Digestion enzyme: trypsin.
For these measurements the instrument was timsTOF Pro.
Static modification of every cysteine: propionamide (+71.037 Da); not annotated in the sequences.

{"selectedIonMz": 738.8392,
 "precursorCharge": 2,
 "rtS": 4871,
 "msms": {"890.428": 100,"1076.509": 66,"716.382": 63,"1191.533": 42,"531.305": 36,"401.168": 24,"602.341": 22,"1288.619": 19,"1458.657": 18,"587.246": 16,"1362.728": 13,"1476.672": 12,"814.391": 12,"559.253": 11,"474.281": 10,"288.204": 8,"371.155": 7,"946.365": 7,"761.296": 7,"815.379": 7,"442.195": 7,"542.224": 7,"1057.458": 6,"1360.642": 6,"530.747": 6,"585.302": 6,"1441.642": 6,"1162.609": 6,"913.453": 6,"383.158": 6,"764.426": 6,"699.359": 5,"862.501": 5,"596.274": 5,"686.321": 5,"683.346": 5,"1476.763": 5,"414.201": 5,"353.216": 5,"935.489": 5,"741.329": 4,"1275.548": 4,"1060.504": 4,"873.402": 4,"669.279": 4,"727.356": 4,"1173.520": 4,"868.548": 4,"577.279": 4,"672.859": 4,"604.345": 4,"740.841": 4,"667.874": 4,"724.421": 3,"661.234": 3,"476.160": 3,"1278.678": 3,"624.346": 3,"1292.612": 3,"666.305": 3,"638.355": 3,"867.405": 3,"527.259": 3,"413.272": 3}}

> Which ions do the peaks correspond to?
288.204 y2
383.158 b4-H2O
401.168 b4
474.281 y3
476.160 internal DWC
531.305 y4
559.253 a5
587.246 b5
596.274 y9^2
602.341 y5
699.359 y6-NH3
716.382 y6
761.296 b6
873.402 y7-NH3
890.428 y7
946.365 b8
1076.509 y8
1173.520 y9-H2O
1191.533 y9
1476.672 p

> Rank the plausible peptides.
DGLDWCNAGWLR
Probability correct: 99%

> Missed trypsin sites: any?
No site was missed.

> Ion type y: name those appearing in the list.
y2, y3, y4, y5, y6, y7, y8 and y9.